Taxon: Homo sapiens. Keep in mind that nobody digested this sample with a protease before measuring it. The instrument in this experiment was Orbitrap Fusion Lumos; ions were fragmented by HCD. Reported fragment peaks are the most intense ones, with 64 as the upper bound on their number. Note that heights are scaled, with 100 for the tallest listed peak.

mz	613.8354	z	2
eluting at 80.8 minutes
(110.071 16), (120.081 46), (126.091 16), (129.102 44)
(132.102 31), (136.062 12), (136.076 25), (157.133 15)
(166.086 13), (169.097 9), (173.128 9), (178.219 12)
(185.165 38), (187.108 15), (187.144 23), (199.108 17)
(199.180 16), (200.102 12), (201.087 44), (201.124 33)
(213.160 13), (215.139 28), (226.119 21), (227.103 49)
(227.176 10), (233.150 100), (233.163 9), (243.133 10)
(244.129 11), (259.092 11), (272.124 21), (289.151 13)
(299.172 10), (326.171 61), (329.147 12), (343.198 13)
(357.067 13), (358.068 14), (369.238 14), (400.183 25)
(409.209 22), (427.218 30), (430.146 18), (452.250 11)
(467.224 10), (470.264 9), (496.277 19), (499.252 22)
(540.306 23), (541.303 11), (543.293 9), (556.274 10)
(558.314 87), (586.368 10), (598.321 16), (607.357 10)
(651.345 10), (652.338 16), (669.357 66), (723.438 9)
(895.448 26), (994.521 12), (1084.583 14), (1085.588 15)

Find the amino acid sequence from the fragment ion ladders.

The precursor has m/z 613.8354 and charge 2+, which gives a neutral mass of 1225.656 Da.

Here is the y series, read from the C-terminus and starting from water plus a proton (19.018):
y1 132.102: +113.084 = L/I
y2 233.150: +101.048 = T
y ion 558.314: +325.164 = a gap that this step does not resolve
End of the y ladder to MH+: 668.35 = a gap that this step does not resolve

b ions read from the N-terminal end; the starting point is a proton (1.007):
b2 201.087: +200.080 = a gap, perhaps A + E, or C + P
b3 272.124: +71.037 = A
b4 400.183: +128.059 = Q
b5 499.252: +99.069 = V
b6 556.274: +57.022 = G
b7 669.357: +113.083 = L/I
b9 895.448: +226.091 = a gap, perhaps E + P
b10 994.521: +99.073 = V
MH+ minus water minus the last b ion: 214.13 = a gap, perhaps L/I + T

Reading, N- to C-terminus: [gap 200.080]AQVGL[gap 226.091]VTL (unresolved stretches are given as masses). L = Leu or Ile.

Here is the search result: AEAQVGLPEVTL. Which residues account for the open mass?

200.080 Da is AE, whose residues add up to 200.080.
226.091 Da is PE, whose residues add up to 226.095.
Calculated mass 1225.655 Da; observed 1225.656 Da.

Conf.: firm
Peak labels: y2 233.15; y5 558.31; b7 669.36; internal PEV 326.17; b2 201.09; y1 132.10; internal PEVT 427.22; y2-H2O 215.14; b9 895.45; b4 400.18; y5-H2O 540.31; b5 499.25; b3 272.12; b10 994.52; internal EAQ 329.15; a3 244.13; b7-H2O 651.35; internal AQV 299.17; b6 556.27